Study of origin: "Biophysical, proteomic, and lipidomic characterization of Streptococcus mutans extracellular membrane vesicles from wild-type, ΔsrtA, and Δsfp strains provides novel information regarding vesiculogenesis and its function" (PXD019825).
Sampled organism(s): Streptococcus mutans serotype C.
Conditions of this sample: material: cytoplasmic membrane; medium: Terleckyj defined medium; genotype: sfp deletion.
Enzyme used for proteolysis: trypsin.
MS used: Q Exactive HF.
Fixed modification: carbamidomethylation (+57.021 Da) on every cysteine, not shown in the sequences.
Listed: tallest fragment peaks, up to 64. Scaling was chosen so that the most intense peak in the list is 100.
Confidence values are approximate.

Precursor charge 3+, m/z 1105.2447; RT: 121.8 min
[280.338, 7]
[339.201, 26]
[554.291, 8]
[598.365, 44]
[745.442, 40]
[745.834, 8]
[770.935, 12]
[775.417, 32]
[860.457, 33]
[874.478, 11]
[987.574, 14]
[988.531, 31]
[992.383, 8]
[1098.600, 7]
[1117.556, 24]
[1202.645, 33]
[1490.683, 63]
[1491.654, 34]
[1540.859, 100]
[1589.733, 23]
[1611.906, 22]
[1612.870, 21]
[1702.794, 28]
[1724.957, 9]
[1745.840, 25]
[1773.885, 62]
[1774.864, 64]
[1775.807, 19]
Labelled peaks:
775.42: y7
874.48: y8
987.57: y9
1202.65: y11
1540.86: y14
770.94: y14^2
1611.91: y15
1724.96: y16
598.37: b5
745.44: b6
860.46: b7
988.53: b8
1117.56: b9
1490.68: b12
745.83: b12^2
1589.73: b13
1702.79: b14
1773.89: b15
1098.60: y10-NH3
339.20: internal-PLQ
554.29: internal-PLQSQ
Peptide call: RITQVFDQEEEDVLAPLQSQLVSDDVLVK (0.90)
Calculated monoisotopic mass: 3312.7089 Da | Error: +1.0 ppm | Intensity explained: 78% | Cleavages seen: 13 of 28 | Protein match: ABC transporter ATP-binding protein (IGS65_002850, A0AAX1K4I5) | Position in protein: 305-333 | Organism: Streptococcus mutans | Measured neutral mass: 3312.712 Da